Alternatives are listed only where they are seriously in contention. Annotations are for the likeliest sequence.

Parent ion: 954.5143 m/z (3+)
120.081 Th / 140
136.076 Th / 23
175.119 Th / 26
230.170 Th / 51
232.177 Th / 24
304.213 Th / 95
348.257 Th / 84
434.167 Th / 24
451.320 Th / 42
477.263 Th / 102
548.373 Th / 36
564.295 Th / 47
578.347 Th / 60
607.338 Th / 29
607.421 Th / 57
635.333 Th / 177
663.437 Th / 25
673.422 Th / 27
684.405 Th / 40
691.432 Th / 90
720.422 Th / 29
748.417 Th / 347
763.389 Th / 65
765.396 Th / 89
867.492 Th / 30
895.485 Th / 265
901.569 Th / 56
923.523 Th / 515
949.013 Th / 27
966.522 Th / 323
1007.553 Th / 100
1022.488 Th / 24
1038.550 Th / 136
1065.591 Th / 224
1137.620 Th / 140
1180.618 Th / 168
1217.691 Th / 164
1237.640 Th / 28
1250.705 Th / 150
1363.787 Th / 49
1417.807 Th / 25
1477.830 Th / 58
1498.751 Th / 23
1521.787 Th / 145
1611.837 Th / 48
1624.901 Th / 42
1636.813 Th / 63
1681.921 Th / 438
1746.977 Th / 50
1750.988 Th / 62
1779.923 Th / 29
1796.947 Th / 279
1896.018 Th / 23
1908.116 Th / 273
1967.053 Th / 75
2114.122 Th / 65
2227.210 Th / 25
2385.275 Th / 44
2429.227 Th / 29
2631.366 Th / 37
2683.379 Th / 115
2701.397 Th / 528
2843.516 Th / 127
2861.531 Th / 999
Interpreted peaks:
F immonium: 120.081
y(2)²⁺: 304.213
internal N[+0.9840]GFN: 434.167
y(1): 451.320
b(2): 477.263
b(3): 564.295
a(4): 607.338
y(2): 607.421
b(4): 635.333
a(5): 720.422
b(5): 748.417
a(6): 867.492
b(6): 895.485
y(6): 923.523
b(7): 966.522
y(7): 1038.550
b(8): 1065.591
y(8): 1137.620
b(9): 1180.618
b(10): 1237.640
y(9): 1250.705
y(10): 1363.787
y(11): 1477.830
b(12): 1498.751
b(13): 1611.837
y(12): 1624.901
y(13): 1681.921
y(14)-NH3: 1779.923
y(14): 1796.947
y(15): 1896.018
y(16): 1967.053
y(17): 2114.122
y(18): 2227.210
y(20): 2385.275
parent: 2861.531
Matches:
1. [+304.2071]-GDSALFAVN[+0.9840]GFNILVDGGSDRK[+304.2071] | confident, 99%
Chemical formula: C114[13C]14H203N29[15N]4O40; Calculated mass: 2860.5216 Da; Explained intensity: 68%; Bonds covered: 17 of 21

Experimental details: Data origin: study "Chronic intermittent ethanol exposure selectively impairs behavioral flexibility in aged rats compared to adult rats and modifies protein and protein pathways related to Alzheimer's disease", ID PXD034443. Origin (species): Rattus norvegicus. Experimental condition: material: hippocampus; time: aged (70 weeks old at start); tmt mix: ethanol gavage and water gavage rats; fraction: 4. Digested with trypsin. The peptides were measured on Q Exactive HF.